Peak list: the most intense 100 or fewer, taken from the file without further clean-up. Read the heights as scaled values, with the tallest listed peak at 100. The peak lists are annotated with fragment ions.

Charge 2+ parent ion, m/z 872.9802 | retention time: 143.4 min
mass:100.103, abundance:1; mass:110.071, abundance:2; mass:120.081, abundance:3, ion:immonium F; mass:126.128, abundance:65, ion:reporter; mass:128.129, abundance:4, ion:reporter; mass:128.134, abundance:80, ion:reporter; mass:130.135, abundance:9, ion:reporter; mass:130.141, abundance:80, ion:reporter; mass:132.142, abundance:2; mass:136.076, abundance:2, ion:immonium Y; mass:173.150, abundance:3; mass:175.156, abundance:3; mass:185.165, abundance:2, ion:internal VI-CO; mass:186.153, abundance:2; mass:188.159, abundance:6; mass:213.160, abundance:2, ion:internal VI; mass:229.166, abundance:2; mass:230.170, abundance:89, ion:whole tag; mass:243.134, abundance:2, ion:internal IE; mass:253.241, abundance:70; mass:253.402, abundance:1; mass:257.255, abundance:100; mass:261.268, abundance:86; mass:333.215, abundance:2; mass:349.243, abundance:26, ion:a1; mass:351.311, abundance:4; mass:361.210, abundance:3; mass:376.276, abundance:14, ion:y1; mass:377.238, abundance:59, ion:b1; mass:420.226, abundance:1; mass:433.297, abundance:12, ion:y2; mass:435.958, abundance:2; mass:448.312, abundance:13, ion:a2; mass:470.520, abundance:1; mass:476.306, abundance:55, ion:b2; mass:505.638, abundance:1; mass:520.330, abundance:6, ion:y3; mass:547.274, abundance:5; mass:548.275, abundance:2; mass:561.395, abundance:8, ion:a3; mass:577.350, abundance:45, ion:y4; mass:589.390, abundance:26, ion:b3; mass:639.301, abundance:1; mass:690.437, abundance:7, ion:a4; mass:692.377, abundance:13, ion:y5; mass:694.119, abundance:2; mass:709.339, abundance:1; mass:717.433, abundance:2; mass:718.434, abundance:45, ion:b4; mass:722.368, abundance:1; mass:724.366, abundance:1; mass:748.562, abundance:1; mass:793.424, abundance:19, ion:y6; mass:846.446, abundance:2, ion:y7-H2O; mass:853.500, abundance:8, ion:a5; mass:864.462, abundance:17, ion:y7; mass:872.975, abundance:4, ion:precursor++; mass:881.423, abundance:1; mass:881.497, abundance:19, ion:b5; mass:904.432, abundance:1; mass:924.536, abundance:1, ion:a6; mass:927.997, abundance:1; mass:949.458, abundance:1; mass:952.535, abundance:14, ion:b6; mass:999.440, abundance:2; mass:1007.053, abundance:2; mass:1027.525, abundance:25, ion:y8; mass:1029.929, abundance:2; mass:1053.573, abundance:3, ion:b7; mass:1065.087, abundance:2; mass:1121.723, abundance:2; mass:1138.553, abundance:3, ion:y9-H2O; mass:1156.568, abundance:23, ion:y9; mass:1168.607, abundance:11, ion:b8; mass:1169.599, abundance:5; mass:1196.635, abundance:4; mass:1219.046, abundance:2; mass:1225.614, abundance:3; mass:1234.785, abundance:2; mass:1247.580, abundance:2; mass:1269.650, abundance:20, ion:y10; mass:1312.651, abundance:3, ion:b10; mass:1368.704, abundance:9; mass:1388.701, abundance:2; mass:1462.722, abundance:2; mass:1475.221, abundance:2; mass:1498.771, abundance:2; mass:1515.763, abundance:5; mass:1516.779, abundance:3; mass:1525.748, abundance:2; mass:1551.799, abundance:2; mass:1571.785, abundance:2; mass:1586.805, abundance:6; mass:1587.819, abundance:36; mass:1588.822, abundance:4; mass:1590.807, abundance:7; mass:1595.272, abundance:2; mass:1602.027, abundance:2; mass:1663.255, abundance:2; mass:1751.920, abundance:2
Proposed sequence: (+229.16)-FVIEYATDGSGK(+229.16) (firm, 99%)
PTMs: a TMT 6/10/11-plex tag on the N-terminus and a TMT 6/10/11-plex tag on K12; Elemental formula: C74[13C]8H127N15[15N]2O24; Monoisotopic mass: 1743.9449 Da; Precursor error: +0.5 ppm; Intensity explained: 66%; Precursor neutral mass: 1743.946 Da; Residues the ladder does not order: none

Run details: Organism of origin: Mytilus galloprovincialis. Proteins were subjected to digestion with trypsin. MS instrument: LTQ Orbitrap Elite.